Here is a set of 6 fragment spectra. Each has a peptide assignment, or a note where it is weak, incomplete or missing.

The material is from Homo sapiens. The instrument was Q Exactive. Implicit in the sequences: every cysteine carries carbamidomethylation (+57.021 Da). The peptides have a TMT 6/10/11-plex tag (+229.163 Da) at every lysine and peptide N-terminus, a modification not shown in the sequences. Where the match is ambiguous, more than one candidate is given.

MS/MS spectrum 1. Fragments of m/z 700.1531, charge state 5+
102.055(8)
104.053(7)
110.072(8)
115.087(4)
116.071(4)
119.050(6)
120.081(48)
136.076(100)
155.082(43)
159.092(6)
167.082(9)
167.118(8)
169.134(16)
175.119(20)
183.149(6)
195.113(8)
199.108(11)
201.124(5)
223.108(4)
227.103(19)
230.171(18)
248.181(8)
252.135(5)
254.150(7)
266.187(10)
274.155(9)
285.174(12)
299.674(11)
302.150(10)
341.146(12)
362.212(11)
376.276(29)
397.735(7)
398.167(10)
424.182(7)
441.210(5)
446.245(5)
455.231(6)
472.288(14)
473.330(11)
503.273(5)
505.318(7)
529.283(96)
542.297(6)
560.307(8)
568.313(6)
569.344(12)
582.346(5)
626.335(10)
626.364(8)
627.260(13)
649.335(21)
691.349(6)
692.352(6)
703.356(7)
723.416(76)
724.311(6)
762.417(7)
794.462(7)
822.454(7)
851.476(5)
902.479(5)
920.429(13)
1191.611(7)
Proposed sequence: unidentified

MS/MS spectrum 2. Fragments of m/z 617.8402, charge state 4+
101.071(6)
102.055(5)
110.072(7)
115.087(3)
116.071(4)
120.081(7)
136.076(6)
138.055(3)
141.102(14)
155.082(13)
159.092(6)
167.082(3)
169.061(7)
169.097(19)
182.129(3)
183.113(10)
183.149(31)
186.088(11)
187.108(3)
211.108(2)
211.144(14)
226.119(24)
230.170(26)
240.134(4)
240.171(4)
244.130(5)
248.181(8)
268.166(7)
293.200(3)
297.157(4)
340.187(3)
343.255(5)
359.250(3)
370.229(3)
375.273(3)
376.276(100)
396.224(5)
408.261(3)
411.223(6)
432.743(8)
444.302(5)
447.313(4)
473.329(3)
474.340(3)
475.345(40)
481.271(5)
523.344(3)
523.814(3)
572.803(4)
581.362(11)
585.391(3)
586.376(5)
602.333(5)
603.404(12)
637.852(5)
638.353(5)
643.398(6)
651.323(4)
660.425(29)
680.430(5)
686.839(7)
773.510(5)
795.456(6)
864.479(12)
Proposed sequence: LTHVDS[Phospho]PLEAPAGPLGQVK selected as M+1
ID confidence: almost certain, 99%
Close rivals: none in contention
Marked peaks: 101.07 [immonium Q]; 102.06 [immonium E]; 110.07 [immonium H]; 141.10 [internal AP-28]; 155.08 [internal GP]; 169.10 [internal AP]; 183.15 [internal PL-28]; 186.09 [internal GQ]; 211.14 [internal PL]; 226.12 [internal PAG]; 230.17 [intact tag]; 240.13 [internal APA]; 268.17 [internal GPL]; 297.16 [internal APAG]; 340.19 [internal PLE]; 343.26 [b1]; 359.25 [y1-17]; 376.28 [y1]; 396.22 [internal PLGQ]; 411.22 [internal PLEA]; 432.74 [b6-98^2]; 444.30 [b2]; 475.35 [y2]; 481.27 [b7-98^2]; 581.36 [b3]; 585.39 [y3-18]; 586.38 [y3-17]; 602.33 [b9-98^2]; 603.40 [y3]; 637.85 [b10-98^2]; 638.35 [b10-98^2 13C]; 643.40 [y4-17]; 651.32 [b9^2]; 660.43 [y4]; 680.43 [b4]; 686.84 [b10^2]; 773.51 [y5]; 795.46 [b5]; 864.48 [b6-98]

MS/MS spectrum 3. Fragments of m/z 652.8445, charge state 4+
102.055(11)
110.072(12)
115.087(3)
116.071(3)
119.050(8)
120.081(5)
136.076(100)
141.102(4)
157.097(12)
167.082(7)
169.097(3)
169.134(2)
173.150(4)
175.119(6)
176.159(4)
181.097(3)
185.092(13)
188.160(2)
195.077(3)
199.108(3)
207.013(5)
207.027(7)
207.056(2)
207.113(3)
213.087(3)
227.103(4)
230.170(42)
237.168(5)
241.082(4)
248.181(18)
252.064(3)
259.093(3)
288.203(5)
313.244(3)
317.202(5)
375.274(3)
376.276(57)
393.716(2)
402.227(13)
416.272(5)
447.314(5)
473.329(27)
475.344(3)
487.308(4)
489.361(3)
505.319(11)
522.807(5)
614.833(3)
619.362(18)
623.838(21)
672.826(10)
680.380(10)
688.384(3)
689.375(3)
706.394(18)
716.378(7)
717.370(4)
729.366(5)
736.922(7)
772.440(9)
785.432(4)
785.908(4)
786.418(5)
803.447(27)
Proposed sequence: no reliable match

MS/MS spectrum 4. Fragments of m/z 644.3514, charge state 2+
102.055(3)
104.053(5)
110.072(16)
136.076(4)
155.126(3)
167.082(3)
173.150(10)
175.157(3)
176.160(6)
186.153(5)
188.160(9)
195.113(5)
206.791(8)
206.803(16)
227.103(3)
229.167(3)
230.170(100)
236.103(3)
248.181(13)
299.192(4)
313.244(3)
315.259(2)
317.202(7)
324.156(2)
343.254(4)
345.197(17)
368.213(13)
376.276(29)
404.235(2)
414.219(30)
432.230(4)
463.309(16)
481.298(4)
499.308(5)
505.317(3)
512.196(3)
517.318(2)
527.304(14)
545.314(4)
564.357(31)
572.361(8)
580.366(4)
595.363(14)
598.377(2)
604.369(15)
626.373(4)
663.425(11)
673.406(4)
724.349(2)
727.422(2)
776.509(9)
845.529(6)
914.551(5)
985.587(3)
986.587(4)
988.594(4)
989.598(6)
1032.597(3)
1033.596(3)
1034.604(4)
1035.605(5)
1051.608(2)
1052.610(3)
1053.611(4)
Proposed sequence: S[Phospho]DIVTSK
ID confidence: almost certain, 98%
Close rivals: none in contention
Marked peaks: 230.17 [intact tag]; 376.28 [y1]; 414.22 [b2-98]; 463.31 [y2]; 512.20 [b2]; 527.30 [b3-98]; 564.36 [y3]; 595.36 [prec-98^2]; 626.37 [b4-98]; 663.43 [y4]; 724.35 [b4]; 727.42 [b5-98]; 776.51 [y5]

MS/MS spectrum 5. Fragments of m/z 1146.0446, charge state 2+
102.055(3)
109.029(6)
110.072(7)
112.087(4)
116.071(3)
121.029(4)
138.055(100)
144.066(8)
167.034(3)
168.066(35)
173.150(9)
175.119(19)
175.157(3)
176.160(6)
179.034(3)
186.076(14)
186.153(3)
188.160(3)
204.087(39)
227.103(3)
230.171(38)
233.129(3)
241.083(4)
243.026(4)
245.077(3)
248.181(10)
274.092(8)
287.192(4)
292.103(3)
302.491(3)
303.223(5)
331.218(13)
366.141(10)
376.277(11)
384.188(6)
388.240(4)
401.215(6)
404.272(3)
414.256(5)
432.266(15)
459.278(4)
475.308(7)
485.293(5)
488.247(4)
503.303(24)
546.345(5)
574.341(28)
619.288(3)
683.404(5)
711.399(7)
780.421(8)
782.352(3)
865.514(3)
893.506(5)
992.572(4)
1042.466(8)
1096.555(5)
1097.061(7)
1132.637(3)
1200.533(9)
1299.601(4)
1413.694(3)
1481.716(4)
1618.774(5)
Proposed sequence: TTAAHS[Phospho]LVGTPYYMSPER selected as M+1
ID confidence: almost certain, 99%
Close rivals: none in contention
Marked peaks: 102.06 [immonium E]; 110.07 [immonium H]; 112.09 [immonium R-17]; 175.12 [y1]; 230.17 [intact tag]; 303.22 [a1]; 331.22 [b1]; 384.19 [y3-17]; 401.22 [y3]; 404.27 [a2]; 414.26 [b2-18]; 432.27 [b2]; 475.31 [a3]; 485.29 [b3-18]; 488.25 [y4]; 503.30 [b3]; 546.35 [a4]; 574.34 [b4]; 619.29 [y5]; 683.40 [a5]; 711.40 [b5]; 780.42 [b6-98]; 782.35 [y6]; 893.51 [b7-98]; 992.57 [b8-98]; 1042.47 [y8]; 1096.56 [prec-98^2]; 1097.06 [prec-98^2 13C]; 1200.53 [y10]; 1299.60 [y11]; 1481.72 [y13-98]; 1618.77 [y14-98]

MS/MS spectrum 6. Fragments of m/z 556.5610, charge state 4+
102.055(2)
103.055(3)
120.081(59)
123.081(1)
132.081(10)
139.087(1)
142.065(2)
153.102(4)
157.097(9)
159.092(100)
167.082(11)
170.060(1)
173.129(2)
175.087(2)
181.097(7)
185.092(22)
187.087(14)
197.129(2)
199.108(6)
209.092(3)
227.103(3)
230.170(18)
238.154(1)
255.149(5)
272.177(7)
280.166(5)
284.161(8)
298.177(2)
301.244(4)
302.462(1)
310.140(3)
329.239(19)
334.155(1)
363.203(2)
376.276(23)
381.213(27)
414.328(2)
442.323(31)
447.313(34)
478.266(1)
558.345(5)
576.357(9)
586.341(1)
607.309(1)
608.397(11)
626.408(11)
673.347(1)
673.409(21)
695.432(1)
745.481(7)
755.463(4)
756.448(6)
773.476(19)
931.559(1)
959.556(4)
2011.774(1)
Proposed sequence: VLPSFWIPSLT[Phospho]PEAK
ID confidence: highly likely, 90%
Close rivals: VLPSFWIPS[Phospho]LTPEAK, less likely, 5%
Localization is not certain.
Marked peaks for the first candidate: 102.06 [immonium E]; 120.08 [immonium F]; 157.10 [internal PS-28]; 159.09 [immonium W]; 167.08 [internal PS-18]; 185.09 [internal PS]; 199.11 [internal PE-28]; 209.09 [internal PE-18]; 227.10 [internal PE]; 230.17 [intact tag]; 280.17 [y3-17^2]; 298.18 [internal LPS]; 301.24 [a1]; 329.24 [b1]; 334.16 [internal FW]; 376.28 [y1]; 414.33 [a2]; 442.32 [b2]; 447.31 [y2]; 558.35 [y3-18]; 576.36 [y3]; 608.40 [b4-18]; 626.41 [b4]; 673.41 [y4]; 745.48 [a5]; 755.46 [b5-18]; 756.45 [y5-98]; 773.48 [b5]; 931.56 [a6]; 959.56 [b6]